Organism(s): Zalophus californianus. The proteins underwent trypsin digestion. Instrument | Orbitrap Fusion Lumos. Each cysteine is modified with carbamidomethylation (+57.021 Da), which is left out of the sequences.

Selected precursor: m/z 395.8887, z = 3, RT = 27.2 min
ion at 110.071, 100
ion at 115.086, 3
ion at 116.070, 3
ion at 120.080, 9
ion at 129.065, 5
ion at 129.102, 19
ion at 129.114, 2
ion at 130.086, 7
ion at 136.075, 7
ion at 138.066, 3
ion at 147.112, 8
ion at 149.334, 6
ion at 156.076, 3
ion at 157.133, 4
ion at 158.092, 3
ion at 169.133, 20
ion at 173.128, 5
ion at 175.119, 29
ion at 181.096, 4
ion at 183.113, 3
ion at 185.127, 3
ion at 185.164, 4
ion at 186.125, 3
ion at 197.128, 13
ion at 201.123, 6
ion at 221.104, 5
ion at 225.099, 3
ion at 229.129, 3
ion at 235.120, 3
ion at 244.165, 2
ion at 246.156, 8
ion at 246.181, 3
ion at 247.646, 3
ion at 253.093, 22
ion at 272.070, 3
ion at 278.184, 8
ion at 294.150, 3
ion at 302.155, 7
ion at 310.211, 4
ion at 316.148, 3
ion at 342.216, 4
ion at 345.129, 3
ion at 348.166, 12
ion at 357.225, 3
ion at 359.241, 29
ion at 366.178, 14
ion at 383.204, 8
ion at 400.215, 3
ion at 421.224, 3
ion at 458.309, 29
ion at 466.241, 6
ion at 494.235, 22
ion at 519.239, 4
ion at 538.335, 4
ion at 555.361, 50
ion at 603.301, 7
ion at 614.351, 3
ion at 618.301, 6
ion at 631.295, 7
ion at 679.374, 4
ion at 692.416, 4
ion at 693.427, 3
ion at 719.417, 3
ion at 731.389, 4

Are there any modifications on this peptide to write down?
None to report.

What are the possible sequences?
- HDLQHPVIAR - 99%

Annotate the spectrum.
{"y1 +R": 175.119, "y2 +A": 246.156, "y3 +I": 359.241, "y4 +V": 458.309, "y5 +P": 555.361, "y5^2+": 278.184, "y6 +H": 692.416, "b2 +HD": 253.093, "b3 +L": 366.178, "b4 +Q": 494.235, "b5 +H": 631.295, "b5^2+": 316.148, "y1-NH3": 158.092, "y2-NH3": 229.129, "y3-NH3": 342.216, "y5-NH3": 538.335, "b3-H2O": 348.166, "a2": 225.099, "a4": 466.241, "a5": 603.301, "int(IA-CO)": 157.133, "int(PV-CO)": 169.133, "int(IA)": 185.127, "int(PV)": 197.128, "int(HP)": 235.120, "int(PVI)": 310.211, "immonium H": 110.071, "immonium R": 129.114}

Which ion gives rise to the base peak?
m/z 110.071, ion immonium H, the immonium ion of histidine.